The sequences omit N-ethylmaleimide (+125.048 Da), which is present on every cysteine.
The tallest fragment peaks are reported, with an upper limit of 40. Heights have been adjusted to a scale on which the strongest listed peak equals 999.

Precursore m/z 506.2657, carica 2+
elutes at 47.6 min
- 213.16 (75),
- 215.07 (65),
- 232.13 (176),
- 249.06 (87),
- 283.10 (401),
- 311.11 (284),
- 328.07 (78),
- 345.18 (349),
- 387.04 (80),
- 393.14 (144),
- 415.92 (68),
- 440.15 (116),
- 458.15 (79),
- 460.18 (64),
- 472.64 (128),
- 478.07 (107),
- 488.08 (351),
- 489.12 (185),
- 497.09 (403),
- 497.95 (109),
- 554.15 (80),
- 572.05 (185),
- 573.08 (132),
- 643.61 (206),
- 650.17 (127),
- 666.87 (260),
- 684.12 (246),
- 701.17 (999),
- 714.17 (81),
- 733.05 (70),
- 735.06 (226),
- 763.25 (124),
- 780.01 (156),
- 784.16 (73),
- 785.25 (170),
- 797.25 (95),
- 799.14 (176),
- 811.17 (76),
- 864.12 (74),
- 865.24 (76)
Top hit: FYENILGR (almost certain)
Calculated monoisotopic mass: 1010.5185 Da | Intensity explained: 50% | Bonds covered: 5 of 7 | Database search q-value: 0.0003 | Neutral mass: 1010.517 Da | Order taken from the database: F1-Y2, G7-R8
Peak assignments: 701.17 [y6], 497.09 [prec-H2O++], 283.10 [a2], 345.18 [y3], 311.11 [b2], 572.05 [y5], 232.13 [y2], 650.17 [b5-NH3], 763.25 [b6-NH3], 440.15 [b3], 554.15 [b4], 458.15 [y4], 328.07 [y3-NH3], 215.07 [y2-NH3]

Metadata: The sample was digested using trypsin. Measured on Orbitrap Fusion Lumos (CID). Fragments were measured at unit resolution, so match them within 0.5 m/z.